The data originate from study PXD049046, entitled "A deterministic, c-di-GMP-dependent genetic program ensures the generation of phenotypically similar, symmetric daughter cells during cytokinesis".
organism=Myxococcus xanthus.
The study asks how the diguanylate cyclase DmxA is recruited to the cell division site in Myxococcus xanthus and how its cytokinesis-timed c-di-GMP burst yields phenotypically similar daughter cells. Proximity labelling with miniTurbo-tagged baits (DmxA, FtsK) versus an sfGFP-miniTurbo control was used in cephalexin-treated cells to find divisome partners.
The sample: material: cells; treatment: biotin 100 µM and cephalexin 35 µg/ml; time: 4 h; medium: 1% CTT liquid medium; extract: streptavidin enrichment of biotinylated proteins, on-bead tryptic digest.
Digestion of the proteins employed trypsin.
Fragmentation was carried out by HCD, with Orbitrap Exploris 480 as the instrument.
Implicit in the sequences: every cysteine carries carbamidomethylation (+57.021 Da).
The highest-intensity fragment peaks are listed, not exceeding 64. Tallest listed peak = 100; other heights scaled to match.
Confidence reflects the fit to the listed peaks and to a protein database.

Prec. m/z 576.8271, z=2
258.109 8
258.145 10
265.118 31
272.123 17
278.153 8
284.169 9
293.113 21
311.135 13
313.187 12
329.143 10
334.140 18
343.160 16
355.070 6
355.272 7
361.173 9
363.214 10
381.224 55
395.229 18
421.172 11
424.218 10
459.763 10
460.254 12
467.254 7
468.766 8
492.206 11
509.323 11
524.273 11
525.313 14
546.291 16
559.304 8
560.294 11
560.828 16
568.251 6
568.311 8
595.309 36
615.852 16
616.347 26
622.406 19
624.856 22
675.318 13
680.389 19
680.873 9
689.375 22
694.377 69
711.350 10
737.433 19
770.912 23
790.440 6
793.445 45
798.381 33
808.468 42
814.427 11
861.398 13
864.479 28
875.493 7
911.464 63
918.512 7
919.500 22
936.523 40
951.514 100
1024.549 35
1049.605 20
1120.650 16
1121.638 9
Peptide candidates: {"KLLSGQFTMK": 0.90}
Modified residues: none; Calculated mass: 1151.6373 Da; Error: +2.1 ppm; Cleavages seen: 5 of 9; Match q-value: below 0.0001; Taxon: Myxococcus xanthus; Neutral mass: 1151.640 Da; Residues the ladder does not order: G5-T8, M9-K10
Ions assigned: 911.464 -> y8 | 1024.549 -> y9 | 798.381 -> y7 | 711.350 -> y6 | 568.311 -> prec-NH3++ | 278.153 -> y2 | 355.272 -> b3 | 875.493 -> b8
Looks chimeric with: TTSAVVAEFTK, charge 2, m/z 577.30; its peaks: 361.173 -> b4 | 395.229 -> y3 | 524.273 -> y4 | 559.304 -> b6 | 595.309 -> y5 | 694.377 -> y6 | 793.445 -> y7 | 864.479 -> y8 | 951.514 -> y9